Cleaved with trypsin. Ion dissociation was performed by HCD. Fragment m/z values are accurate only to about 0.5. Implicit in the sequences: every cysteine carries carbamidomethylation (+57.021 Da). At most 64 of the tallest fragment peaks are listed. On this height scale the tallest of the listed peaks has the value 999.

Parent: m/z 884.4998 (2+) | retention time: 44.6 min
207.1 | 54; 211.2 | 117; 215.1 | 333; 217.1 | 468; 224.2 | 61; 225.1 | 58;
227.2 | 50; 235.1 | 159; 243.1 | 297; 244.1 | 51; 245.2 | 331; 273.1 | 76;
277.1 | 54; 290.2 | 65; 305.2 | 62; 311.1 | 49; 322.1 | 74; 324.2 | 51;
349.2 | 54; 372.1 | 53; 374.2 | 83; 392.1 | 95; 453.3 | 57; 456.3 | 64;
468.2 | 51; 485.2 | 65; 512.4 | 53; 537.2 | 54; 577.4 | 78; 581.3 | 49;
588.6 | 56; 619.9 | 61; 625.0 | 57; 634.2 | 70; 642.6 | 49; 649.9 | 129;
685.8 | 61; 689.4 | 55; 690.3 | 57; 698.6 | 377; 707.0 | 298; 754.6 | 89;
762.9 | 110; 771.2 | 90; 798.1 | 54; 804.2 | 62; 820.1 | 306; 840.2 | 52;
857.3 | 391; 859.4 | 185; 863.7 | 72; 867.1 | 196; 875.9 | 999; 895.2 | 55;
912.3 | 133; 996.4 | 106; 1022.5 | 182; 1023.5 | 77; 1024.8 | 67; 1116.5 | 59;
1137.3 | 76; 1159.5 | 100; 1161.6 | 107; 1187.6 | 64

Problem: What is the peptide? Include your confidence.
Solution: EIIPHRYPFLLVDR [0.99]

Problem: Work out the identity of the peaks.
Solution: 875.9 p-H2O^2+, 215.1 a2, 820.1 y13^2+, 707.0 y11^2+, 243.1 b2, 859.4 y7, 1022.5 y8, 1161.6 y9-NH3, 754.6 y12-H2O^2+, 1023.5 y8 M+1, 273.1 y2-NH3, 290.2 y2, 485.2 y4-NH3, 453.3 b4, 372.1 y3-NH3

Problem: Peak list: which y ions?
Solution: y2, y7, y8, y11 and y13.

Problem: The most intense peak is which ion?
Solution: Identity of m/z 875.9: p-H2O^2+ - the whole peptide after loss of water.